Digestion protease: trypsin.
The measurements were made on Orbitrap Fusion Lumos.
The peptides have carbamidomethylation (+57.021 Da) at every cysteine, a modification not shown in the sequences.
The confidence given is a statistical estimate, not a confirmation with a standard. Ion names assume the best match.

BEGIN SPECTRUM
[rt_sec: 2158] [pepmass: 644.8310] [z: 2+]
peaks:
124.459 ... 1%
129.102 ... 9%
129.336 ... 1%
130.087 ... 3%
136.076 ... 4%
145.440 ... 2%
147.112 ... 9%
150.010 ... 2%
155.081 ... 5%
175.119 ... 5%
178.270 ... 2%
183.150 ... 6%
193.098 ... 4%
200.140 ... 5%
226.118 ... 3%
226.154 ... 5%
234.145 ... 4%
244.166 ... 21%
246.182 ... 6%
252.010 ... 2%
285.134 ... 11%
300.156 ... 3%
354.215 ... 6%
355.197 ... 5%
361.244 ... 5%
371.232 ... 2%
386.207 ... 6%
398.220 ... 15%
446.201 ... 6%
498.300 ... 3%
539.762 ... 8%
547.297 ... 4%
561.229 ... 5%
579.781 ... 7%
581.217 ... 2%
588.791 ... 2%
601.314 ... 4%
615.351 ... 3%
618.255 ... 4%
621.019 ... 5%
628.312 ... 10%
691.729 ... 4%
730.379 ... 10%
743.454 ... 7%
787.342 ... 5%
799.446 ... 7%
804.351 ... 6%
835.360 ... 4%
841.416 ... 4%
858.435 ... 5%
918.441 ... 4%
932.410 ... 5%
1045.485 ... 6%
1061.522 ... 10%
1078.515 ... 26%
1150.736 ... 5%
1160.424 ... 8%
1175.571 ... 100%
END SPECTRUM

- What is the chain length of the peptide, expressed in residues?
  The peptide has 11 residues.

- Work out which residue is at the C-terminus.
  Lysine (K)

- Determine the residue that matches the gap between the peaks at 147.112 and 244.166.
  Measured gap 97.054 versus residue mass 97.053: a match to proline (P).

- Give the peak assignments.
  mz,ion
129.102,y1-18
130.087,y1-17
136.076,imm(Y)
147.112,y1
155.081,PG internal
183.150,a2
226.118,QP internal
226.154,y2-18
244.166,y2
354.215,y3-18
355.197,y3-17
446.201,PGYQ internal
539.762,y9^2
561.229,PGYQD internal
579.781,y10-17^2
615.351,y5
730.379,y6
841.416,y7-17
858.435,y7
1045.485,b9
1078.515,y9
1175.571,y10

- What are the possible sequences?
  LPGYQDKDQPK
Chance of being right: 99%

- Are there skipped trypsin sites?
  Missed cleavage count: 1; located after K7.

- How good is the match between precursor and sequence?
  We calculate m/z 644.8302, so the error is +1.2 ppm.

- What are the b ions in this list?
  b9.

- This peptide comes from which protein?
  Uncharacterized protein (g.31314, A0A1B6F7J5, Cuerna arida), residues 127 to 137.